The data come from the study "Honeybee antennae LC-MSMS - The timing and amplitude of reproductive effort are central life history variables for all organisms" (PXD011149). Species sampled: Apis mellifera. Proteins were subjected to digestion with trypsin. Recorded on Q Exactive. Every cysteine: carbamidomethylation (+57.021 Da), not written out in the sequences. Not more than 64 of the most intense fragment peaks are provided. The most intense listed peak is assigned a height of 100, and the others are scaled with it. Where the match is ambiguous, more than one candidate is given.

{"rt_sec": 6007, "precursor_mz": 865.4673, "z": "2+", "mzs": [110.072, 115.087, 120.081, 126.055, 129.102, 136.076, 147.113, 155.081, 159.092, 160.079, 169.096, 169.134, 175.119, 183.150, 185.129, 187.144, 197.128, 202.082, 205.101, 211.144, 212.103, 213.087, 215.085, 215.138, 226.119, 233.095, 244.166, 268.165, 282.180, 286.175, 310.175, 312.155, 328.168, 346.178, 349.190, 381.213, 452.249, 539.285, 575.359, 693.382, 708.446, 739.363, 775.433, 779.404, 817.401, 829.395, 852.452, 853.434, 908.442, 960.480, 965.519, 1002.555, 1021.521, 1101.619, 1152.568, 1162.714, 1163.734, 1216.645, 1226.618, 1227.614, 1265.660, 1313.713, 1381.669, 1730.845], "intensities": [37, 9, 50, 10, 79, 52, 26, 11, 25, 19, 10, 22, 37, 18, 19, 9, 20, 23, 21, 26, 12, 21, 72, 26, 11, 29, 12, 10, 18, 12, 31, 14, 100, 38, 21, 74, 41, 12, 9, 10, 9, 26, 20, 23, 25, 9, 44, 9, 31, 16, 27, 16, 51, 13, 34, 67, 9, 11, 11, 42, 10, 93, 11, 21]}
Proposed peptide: MTLAPDVNLAELIMAK, high, 99%
Chemical formula: C76H132N18O23S2; Calculated monoisotopic mass: 1728.9154 Da; Error: +2.7 ppm; Bond coverage: 10 of 15; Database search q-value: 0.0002
Fragment matches:
| m/z | ion |
|---|---|
| 147.11 | y1 |
| 349.19 | y3 |
| 575.36 | y5 |
| 775.43 | y7 |
| 1002.56 | y9 |
| 1101.62 | y10 |
| 1216.65 | y11 |
| 1313.71 | y12 |
| 233.10 | b2 |
| 346.18 | b3 |
| 129.10 | y1-H2O |
| 215.09 | b2-H2O |
| 328.17 | b3-H2O |
| 205.10 | a2 |
| 268.17 | int(TLA-H2O) |
| 282.18 | int(LAP) |
| 286.18 | int(TLA) |
| 312.16 | int(PDV) |
| 539.29 | int(PDVNL) |